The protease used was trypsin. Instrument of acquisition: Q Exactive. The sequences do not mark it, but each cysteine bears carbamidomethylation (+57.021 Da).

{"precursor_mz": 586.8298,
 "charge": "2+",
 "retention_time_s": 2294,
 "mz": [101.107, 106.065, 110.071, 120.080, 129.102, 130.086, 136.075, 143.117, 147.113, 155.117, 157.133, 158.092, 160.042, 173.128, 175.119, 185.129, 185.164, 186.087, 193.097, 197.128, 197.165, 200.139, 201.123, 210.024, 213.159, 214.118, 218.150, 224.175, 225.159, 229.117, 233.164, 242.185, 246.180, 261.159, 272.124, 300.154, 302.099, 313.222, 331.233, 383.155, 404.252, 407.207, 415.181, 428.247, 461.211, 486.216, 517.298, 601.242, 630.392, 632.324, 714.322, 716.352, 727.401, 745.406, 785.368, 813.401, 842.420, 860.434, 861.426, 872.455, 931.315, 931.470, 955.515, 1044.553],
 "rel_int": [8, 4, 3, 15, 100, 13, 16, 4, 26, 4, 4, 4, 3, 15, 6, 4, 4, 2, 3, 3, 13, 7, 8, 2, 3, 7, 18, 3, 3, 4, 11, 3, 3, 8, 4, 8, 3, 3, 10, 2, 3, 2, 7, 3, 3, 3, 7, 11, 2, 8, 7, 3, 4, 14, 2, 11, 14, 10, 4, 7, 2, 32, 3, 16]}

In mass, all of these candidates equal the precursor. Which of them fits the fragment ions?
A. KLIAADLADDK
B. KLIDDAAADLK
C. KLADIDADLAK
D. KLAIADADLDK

(C)
Series b and y, matched ions: 4 for A, 6 for B, 15 for C and 6 for D.

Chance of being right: 0.99
Ions assigned: 101.11 is a1, 129.10 is y1-H2O, 130.09 is y1-NH3, 147.11 is y1, 200.14 is y2-H2O, 201.12 is y2-NH3, 218.15 is y2, 224.18 is b2-H2O, 225.16 is b2-NH3, 242.19 is b2, 300.15 is int LAD, 302.10 is int DAD, 313.22 is b3, 331.23 is y3, 415.18 is int ADID, 428.25 is b4, 517.30 is y5, 632.32 is y6, 727.40 is b7, 745.41 is y7, 842.42 is b8, 860.43 is y8, 931.47 is y9, 955.52 is b9, 1044.55 is y10